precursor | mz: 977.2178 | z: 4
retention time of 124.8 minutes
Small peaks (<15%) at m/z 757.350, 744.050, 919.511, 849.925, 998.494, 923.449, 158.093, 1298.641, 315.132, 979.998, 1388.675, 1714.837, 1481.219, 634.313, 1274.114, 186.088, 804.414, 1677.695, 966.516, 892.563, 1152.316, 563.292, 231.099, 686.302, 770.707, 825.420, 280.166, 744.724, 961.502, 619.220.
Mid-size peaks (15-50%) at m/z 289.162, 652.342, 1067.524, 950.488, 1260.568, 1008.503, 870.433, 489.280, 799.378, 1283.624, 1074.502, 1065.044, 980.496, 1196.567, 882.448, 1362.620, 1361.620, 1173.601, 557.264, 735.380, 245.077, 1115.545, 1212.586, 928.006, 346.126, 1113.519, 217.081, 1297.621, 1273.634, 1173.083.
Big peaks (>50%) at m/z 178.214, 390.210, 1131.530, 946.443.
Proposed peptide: NAEENKAIQDVAKDTAFLGITDEATEGQFM(ox)YVTGGR [99%]
Chemical formula: C167H261N45O61S
Calculated monoisotopic mass: 3904.8425 Da
Intensity explained: 72%
Order not fixed by the main ion series: N1-A2, E4-K6, K13-A16, E23-A24, G34-R36
Labelled peaks: 289.162 is y3; 390.210 is y4; 489.280 is y5; 652.342 is y6; 799.378 is y7; 946.443 is y8; 1074.502 is y9; 1131.530 is y10; 1260.568 is y11; 1361.620 is y12; 186.088 is b2; 315.132 is b3; 686.302 is b6; 757.350 is b7; 870.433 is b8; 998.494 is b9; 1113.519 is b10; 557.264 is b10^2; 1212.586 is b11; 1283.624 is b12; 849.925 is b16^2; 923.449 is b17^2; 979.998 is b18^2; 1008.503 is b19^2; 1065.044 is b20^2; 744.050 is b21^3; 1173.083 is b22^2; 735.380 is y7-64; 882.448 is y8-64; 1067.524 is y10-64; 1196.567 is y11-64; 1297.621 is y12-64; 1388.675 is y26-17^2; 158.093 is a2; 217.081 is internal-DT; 231.099 is internal-TE; 245.077 is internal-DE; 346.126 is internal-TDE; 980.496 is b18^2 isotope; 1362.620 is y12 isotope

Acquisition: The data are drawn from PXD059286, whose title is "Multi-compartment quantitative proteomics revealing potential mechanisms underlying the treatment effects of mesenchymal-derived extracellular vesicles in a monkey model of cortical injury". The sample material stems from Macaca mulatta. The proteins underwent trypsin digestion. The spectra come from Orbitrap Fusion Lumos, and fragmentation was by HCD.